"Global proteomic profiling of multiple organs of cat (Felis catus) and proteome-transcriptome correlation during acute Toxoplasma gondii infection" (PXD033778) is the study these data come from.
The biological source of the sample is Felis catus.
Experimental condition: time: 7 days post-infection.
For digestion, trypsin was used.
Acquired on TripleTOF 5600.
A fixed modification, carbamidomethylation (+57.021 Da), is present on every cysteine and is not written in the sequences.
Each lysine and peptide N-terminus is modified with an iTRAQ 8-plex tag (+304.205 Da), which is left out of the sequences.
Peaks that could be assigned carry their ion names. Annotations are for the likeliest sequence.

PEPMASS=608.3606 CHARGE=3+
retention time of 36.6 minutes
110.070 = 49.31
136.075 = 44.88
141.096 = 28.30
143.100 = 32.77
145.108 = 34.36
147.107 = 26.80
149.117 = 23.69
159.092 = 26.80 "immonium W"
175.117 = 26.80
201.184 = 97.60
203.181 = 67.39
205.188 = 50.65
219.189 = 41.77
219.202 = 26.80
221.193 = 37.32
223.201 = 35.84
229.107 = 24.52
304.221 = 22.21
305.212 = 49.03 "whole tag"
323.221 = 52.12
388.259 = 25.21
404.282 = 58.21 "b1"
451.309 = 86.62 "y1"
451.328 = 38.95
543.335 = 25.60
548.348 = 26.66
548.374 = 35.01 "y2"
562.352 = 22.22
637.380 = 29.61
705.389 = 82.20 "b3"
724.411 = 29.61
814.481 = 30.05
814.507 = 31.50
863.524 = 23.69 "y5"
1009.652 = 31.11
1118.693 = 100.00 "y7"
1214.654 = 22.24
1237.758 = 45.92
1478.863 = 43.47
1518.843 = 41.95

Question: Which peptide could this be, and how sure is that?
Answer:
1) VWDVRPFAPK | 99%

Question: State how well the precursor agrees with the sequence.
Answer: The error is -6.3 ppm, given a calculated m/z of 608.3644.